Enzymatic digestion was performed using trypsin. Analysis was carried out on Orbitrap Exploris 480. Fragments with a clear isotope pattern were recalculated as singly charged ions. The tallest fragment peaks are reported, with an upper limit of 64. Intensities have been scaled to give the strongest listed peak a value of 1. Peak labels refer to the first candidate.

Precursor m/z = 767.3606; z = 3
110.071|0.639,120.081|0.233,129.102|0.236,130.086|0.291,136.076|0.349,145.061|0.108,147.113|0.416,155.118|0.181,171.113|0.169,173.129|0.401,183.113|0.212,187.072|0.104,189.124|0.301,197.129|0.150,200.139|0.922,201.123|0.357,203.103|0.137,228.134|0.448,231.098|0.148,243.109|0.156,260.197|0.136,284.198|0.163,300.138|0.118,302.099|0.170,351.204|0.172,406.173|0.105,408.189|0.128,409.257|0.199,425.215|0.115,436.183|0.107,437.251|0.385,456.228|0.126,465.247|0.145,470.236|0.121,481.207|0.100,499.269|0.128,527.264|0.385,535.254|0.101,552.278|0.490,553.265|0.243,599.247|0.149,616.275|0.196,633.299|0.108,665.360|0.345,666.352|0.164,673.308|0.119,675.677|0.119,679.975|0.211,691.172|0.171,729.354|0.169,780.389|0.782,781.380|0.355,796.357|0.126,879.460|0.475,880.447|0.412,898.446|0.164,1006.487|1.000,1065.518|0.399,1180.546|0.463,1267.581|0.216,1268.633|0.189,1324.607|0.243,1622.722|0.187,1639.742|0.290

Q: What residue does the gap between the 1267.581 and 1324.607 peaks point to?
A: The gap is 57.026, which matches glycine (G), residue mass 57.021.

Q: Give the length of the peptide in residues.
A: 22 residues in total.

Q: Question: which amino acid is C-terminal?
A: Lysine, symbol K.

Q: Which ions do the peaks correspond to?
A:
m/z 147.113: y1
m/z 351.204: y3
m/z 465.247: y4
m/z 552.278: y5
m/z 665.360: y6
m/z 780.389: y7
m/z 879.460: y8
m/z 1065.518: y10
m/z 1180.546: y11
m/z 1267.581: y12
m/z 1324.607: y13
m/z 228.134: b2
m/z 470.236: b5
m/z 633.299: b6
m/z 129.102: y1-H2O
m/z 130.086: y1-NH3
m/z 535.254: y5-NH3
m/z 616.275: b6-NH3
m/z 729.354: b7-NH3
m/z 200.139: a2
m/z 145.061: internal GS
m/z 173.129: internal IS-CO
m/z 183.113: internal IS-H2O
m/z 187.072: internal EG
m/z 201.123: internal IS
m/z 203.103: internal TE-CO
m/z 231.098: internal TE
m/z 243.109: internal NGA
m/z 302.099: internal N(+0.98)GE
m/z 406.173: internal NGAY
m/z 120.081: imm. F
m/z 136.076: imm. Y

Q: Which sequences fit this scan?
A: NLNGAYLTEGSN(+0.98)GEVDISNGFK (prob. 0.99)

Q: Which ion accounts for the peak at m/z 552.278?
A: m/z: 552.278 | Ion: y5 | Description: the last 5 residues (SNGFK), charge 1+

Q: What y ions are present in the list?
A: y1, y3, y4, y5, y6, y7, y8, y10, y11, y12 and y13.

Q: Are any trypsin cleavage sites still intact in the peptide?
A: No.